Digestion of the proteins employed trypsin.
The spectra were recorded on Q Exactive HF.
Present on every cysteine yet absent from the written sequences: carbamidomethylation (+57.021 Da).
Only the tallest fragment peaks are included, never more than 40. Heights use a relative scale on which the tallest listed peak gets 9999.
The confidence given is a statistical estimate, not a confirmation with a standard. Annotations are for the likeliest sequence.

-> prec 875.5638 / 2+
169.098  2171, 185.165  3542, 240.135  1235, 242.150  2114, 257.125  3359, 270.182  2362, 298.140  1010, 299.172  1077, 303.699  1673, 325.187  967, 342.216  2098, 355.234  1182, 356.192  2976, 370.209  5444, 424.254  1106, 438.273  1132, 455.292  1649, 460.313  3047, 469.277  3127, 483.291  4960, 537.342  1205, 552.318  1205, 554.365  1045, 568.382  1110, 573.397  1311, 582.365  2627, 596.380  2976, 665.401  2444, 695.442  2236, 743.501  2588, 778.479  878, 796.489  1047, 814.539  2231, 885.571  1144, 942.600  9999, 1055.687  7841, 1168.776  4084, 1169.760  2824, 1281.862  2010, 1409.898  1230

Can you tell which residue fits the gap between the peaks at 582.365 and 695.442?
Spacing 113.077 -> leucine or isoleucine (L/I), residue mass 113.084.

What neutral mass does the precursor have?
1749.113 Da = 2 × (m/z − 1.00728).

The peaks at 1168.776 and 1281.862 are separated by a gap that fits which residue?
The gap comes to 113.086. The residue that fits is leucine or isoleucine (L/I), residue mass 113.084.

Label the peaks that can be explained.
- 185.165: a2
- 242.150: internal-IGA
- 257.125: internal-GAGA
- 270.182: b3
- 299.172: internal-IGAG
- 355.234: internal-GALL
- 460.313: y4
- 469.277: b6
- 554.365: a7
- 573.397: y5
- 582.365: b7
- 695.442: b8
- 743.501: y7
- 814.539: y8
- 885.571: y9
- 942.600: y10
- 1055.687: y11
- 1168.776: y12
- 1281.862: y13
- 1409.898: y15

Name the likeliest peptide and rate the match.
  VIGAGALLIGAAGLLSLIK (0.99)